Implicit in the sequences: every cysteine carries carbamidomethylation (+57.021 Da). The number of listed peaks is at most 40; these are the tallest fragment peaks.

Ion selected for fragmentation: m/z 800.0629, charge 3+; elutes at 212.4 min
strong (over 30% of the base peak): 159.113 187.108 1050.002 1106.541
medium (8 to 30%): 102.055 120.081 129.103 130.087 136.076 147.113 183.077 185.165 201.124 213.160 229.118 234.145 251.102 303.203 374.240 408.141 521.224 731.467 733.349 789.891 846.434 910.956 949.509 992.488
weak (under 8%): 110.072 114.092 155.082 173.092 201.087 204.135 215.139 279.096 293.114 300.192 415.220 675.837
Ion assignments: 102.055 -> imm E, 129.103 -> y1-18, 130.087 -> y1-17, 136.076 -> imm Y, 147.113 -> y1, 159.113 -> a2, 185.165 -> internal-VI-28, 187.108 -> b2, 201.124 -> internal-ID-28, 213.160 -> internal-VI, 229.118 -> internal-ID, 251.102 -> internal-DY-28, 279.096 -> internal-DY, 293.114 -> internal-YE, 300.192 -> b3, 303.203 -> y3, 374.240 -> y4, 408.141 -> internal-DYE, 415.220 -> b4, 521.224 -> internal-IDYE, 675.837 -> y12^2+, 733.349 -> y13^2+, 789.891 -> y14^2+, 846.434 -> y15^2+, 910.956 -> y16^2+, 992.488 -> y17^2+, 1050.002 -> y18^2+, 1106.541 -> y19^2+
Candidate: SVIDYELIDQDARDLYDAGVK
Posterior probability: 0.99
Mods: none; Elemental formula: C105H164N26O38; Calculated mass: 2397.1700 Da; Precursor error: -1.3 ppm; From protein: Annexin A2 (ANXA2, P07355); Position in protein: 184-204; Species: Homo sapiens; Residues the ladder does not order: S1-V2, Q10-D17, G19-V20

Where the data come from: Sample source (organism): Homo sapiens. Experimental condition: material: cells; extract: HLA class I bound peptides (immunoprecipitation); fraction: SCX fraction 2. The spectra were recorded with HCD fragmentation.